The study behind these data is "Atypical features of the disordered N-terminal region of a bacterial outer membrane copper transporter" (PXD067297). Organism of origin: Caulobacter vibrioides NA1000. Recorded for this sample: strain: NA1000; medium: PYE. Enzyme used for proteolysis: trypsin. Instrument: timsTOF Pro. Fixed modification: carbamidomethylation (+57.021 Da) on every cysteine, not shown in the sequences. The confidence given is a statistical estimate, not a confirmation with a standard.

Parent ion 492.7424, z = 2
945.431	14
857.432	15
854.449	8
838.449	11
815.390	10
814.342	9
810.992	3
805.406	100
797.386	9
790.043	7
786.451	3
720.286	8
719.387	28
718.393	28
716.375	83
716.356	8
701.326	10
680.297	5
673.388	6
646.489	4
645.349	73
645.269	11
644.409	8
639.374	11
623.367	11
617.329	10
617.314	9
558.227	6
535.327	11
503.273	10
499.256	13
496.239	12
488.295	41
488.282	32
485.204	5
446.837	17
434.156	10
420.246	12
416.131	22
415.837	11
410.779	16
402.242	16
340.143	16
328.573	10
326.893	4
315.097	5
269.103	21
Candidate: unknown
Precursor neutral mass: 983.470 Da